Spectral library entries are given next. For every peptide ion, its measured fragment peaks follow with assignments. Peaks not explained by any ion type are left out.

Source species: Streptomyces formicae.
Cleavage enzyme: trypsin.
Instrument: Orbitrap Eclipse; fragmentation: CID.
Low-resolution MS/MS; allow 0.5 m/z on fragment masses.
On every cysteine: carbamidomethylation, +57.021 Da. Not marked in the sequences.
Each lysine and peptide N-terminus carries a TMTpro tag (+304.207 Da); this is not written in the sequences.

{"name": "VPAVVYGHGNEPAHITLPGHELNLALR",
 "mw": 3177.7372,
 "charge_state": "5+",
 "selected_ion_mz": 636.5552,
 "ms2": [[359.2,14,"y3"],[404.3,19,"b1"],[472.4,13,"y4"],[529.0,54,"y14 3+"],[572.4,50,"b3"],[573.4,13,"b3 13C"],[586.4,56,"y5"],[587.4,17,"y5 13C"],[593.0,39,"b9 2+"],[627.8,13,"y17 3+"],[650.0,23,"b10 2+ or b16 3+"],[671.4,81,"b4"],[672.5,35,"b4 13C"],[699.4,57,"y6"],[700.4,16,"y6 13C"],[714.4,65,"b11 2+"],[723.9,33,"y13 2+"],[749.6,100,"y21 3+"],[770.5,40,"b5"],[771.6,26,"b5 13C"],[798.4,59,"b13 2+"],[828.5,40,"y7"],[829.4,27,"y7 13C"],[990.5,12,"b7"],[1119.7,18,"y10"]]}
Reliability: near certain, 99%

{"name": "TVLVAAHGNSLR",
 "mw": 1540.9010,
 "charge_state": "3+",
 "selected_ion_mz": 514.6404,
 "ms2": [[175.1,6,"y1"],[342.2,67,"y6 2+"],[377.7,18,"y7 2+"],[406.2,2,"b1"],[413.2,36,"y8 2+"],[462.8,12,"y9 2+"],[477.3,3,"a2"],[489.4,13,"y4"],[490.4,5,"y4 13C"],[498.9,45,"b7 2+"],[505.4,25,"b2"],[508.8,49,"precursor-H2O 3+"],[527.4,13,"b8 2+"],[546.3,100,"y5"],[547.3,16,"y5 13C"],[584.4,8,"b9 2+"],[618.5,87,"b3"],[619.4,14,"b3 13C"],[627.8,8,"b10 2+"],[675.4,15,"b11-H2O 2+"],[683.4,87,"y6"],[684.3,26,"y6 13C"],[717.4,54,"b4"],[718.5,8,"b4 13C"],[754.4,29,"y7"],[788.6,24,"b5"],[789.6,6,"b5 13C"],[825.5,31,"y8"],[826.4,11,"y8 13C"],[859.6,58,"b6"],[860.5,17,"b6 13C"],[924.6,4,"y9"]]}
Reliability: near certain, 99%